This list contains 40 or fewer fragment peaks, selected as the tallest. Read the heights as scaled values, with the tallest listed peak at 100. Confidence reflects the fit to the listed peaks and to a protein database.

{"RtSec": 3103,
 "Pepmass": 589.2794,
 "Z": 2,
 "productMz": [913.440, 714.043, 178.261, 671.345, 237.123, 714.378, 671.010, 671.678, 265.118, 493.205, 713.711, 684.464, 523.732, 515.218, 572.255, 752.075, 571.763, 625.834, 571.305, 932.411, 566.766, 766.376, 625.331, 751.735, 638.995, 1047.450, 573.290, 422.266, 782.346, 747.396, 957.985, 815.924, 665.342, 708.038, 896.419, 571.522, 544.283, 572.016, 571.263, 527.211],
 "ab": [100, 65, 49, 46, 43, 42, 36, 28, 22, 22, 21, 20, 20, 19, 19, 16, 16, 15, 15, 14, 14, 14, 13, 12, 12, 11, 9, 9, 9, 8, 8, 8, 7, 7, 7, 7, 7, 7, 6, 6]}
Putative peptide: TYFDKNYNL - almost certain, 99%
Formula: C55H76N12O17; Calculated mass: 1176.5451 Da; Precursor error: -0.8 ppm; Bond coverage: 5 of 8; Protein: Dedicator of cytokinesis protein 7 (DOCK7, Q96N67); Location: 1930-1938; Stretches of unproven order: T1-Y2, K5-Y7
Assigned peaks:
237.123  a2
265.118  b2
515.218  b8-NH3(2+)
523.732  b8(2+)
527.211  b4
766.376  y6
896.419  y7-NH3
913.440  y7
932.411  b7

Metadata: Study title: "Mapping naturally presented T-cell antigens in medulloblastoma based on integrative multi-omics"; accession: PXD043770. Origin (species): Homo sapiens. The sample: material: brain tumor tissue; clinical group: medulloblastoma; extract: HLA class I immunoprecipitation (W6/32). Enzyme field: none; sample not digested. Spectra from Orbitrap Fusion Lumos, fragmentation method CID.